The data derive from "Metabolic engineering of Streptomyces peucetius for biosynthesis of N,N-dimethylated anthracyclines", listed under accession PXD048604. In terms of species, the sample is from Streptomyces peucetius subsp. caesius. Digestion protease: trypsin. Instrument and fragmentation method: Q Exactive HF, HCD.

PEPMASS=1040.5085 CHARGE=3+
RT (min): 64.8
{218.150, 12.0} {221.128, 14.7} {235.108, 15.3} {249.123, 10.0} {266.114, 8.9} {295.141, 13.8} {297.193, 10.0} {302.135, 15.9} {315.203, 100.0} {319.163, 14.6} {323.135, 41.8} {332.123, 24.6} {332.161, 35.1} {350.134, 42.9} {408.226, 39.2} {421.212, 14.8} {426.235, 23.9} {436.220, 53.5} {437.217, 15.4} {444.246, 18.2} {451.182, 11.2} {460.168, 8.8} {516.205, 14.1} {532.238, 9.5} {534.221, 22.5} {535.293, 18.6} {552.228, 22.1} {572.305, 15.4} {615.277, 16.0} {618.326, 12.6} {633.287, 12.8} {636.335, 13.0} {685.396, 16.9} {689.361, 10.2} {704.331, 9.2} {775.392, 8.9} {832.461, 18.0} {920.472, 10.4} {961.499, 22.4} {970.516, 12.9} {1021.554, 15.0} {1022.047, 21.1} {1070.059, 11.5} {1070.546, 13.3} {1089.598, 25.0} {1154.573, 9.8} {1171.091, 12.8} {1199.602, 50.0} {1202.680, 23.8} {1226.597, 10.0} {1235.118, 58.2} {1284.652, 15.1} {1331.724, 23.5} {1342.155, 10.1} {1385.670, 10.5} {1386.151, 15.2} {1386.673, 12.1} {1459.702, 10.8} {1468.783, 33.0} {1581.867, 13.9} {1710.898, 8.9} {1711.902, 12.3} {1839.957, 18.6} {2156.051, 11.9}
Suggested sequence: TTFSDVAGSDEAVEELHEIKEFLQEPAK
Estimated probability: 0.99
Next best: nothing close
Monoisotopic mass: 3118.4983 Da
Protein match: ATP-dependent zinc metalloprotease FtsH (ftsH, A0ABY6I9C2)
Organism: Streptomyces peucetius
Fragment annotation: 218.150: y2; 221.128: internal TF-CO; 235.108: internal FS; 249.123: internal TF; 297.193: y3-H2O; 302.135: internal SDV; 315.203: y3; 332.123: internal FSD-H2O; 332.161: b3-H2O; 350.134: internal FSD; 408.226: y7-NH3^2; 426.235: y4-H2O; 444.246: y4; 451.182: internal TFSD; 534.221: b5-H2O; 552.228: b5; 572.305: y5; 633.287: b6-H2O; 685.396: y6; 704.331: b7-H2O; 832.461: y7; 920.472: y15^2; 961.499: y8; 1070.059: y18^2; 1089.598: y9; 1171.091: y20^2; 1199.602: y21^2; 1202.680: y10; 1226.597: y22-NH3^2; 1235.118: y22^2; 1284.652: y23^2; 1331.724: y11; 1342.155: y24^2; 1385.670: y25^2; 1468.783: y12; 1581.867: y13; 1710.898: y14; 1711.902: y14+i; 1839.957: y15